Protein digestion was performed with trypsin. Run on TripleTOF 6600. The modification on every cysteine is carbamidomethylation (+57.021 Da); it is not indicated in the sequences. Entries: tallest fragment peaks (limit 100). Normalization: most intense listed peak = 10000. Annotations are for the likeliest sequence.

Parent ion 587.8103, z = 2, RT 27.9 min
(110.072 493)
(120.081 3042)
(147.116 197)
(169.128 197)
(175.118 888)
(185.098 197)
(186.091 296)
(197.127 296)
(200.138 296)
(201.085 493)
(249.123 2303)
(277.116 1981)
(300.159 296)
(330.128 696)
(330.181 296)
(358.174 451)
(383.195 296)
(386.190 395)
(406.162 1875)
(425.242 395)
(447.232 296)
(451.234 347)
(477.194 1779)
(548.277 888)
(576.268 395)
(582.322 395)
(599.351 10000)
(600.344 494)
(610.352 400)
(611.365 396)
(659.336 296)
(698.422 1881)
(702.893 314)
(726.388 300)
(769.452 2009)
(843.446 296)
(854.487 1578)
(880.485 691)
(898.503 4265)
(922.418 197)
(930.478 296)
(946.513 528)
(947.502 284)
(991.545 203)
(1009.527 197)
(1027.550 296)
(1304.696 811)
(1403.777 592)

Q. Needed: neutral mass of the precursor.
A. That works out to 1173.606 Da: (m/z − 1.00728) × 2.

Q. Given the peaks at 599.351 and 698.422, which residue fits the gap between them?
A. A gap of 99.071 fits valine (V), residue mass 99.068.

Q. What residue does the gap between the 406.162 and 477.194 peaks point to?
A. Here the gap is 71.032, a match for alanine (A) with its residue mass of 71.037.

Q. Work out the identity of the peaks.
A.
Imm-F: 120.081
y1: 175.118
int. VP: 197.127
int. EA: 201.085
a2: 249.123
b2: 277.116
int. EEA: 330.128
b3: 406.162
int. PVLD: 425.242
b4: 477.194
b5: 576.268
y5-NH3: 582.322
y5: 599.351
y6: 698.422
y7: 769.452
y8-H2O: 880.485
y8: 898.503
y9-H2O: 1009.527
y9: 1027.550

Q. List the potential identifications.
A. FEEAVPVLDR (firm)

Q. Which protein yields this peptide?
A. Protein KINESIN LIGHT CHAIN-RELATED 1 (LOC101515684, A0A1S2YF87), residues 137 to 146.

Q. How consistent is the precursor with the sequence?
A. Taking 587.8088 as the calculated m/z, the error equals +2.6 ppm.